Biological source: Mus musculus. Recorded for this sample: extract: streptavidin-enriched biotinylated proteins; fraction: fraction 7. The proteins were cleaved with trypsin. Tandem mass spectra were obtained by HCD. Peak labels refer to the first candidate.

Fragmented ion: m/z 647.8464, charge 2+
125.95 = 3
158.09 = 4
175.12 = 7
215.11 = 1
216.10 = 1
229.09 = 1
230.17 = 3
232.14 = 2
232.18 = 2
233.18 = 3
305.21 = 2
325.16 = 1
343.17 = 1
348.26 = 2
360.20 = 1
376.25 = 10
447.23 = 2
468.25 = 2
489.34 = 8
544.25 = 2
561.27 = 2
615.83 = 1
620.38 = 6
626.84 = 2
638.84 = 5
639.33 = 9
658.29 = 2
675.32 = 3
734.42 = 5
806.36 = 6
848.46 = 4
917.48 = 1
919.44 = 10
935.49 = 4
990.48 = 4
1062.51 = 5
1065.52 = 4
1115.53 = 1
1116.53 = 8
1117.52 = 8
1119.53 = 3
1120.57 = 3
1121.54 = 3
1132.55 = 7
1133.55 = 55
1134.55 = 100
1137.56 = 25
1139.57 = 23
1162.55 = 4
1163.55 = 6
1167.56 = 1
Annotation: {"y1-NH3": 158.09, "y1": 175.12, "y2-NH3": 215.11, "y2": 232.14, "intact tag": 305.21, "y3-NH3": 343.17, "a1": 348.26, "y3": 360.20, "b1": 376.25, "y4": 447.23, "b2": 489.34, "y5-NH3": 544.25, "y5": 561.27, "b3": 620.38, "precursor-H2O 2+": 638.84, "precursor-NH3 2+": 639.33, "y6-NH3": 658.29, "y6": 675.32, "b4": 734.42, "y7": 806.36, "b5": 848.46, "b6-H2O": 917.48, "y8": 919.44, "b6": 935.49, "b8": 1120.57}
Leading candidate: (tmtpro)-ALMNNSQGR (0.99)
Elemental formula: C46[13C]7H92N16[15N]2O17S
Precursor mass error: -0.1 ppm
Backbone bonds with an ion: 8 of 8
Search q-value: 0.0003
Neutral mass: 1293.678 Da
Order not shown by the fragments: none